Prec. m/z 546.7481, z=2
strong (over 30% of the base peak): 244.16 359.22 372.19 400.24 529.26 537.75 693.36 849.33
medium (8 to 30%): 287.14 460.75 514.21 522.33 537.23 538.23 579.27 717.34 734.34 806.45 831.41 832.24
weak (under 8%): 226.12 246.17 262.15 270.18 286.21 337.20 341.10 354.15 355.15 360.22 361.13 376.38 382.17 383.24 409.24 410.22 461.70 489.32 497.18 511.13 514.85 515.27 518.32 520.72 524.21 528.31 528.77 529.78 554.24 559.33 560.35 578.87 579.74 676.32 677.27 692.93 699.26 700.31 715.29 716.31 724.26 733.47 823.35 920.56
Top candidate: GDNINGYDPK - 99%
Molecular formula: C46H69N13O18; Theoretical neutral mass: 1091.4884 Da; Mass error: -6.1 ppm; Matched intensity: 74%; Measured neutral mass: 1091.482 Da
Marked peaks:
244.16  y2
270.18  b3-17
287.14  b3
359.22  y3
360.22  y3 M+1
372.19  a4
382.17  b4-18
400.24  b4
460.75  y8^2
497.18  b5-17
514.21  b5
518.32  y9^2
522.33  y4
537.75  p-18^2
554.24  b6-17
579.27  y5
676.32  y6-17
693.36  y6
716.31  b7-18
717.34  b7-17
734.34  b7
806.45  y7
831.41  b8-18
849.33  b8
920.56  y8

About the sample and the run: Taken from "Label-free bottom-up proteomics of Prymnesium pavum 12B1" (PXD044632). Material from Prymnesium parvum was analysed. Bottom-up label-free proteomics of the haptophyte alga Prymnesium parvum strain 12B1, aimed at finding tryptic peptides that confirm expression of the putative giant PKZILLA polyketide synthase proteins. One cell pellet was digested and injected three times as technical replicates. Sample details: strain: 12B1; material: lyophilized cell pellet; extract: tryptic peptides (urea/SDS lysate). Digestion protease: trypsin. Fragment spectra were generated by CID and measured on Orbitrap Fusion. MS2 resolution: low (0.5 m/z tolerance).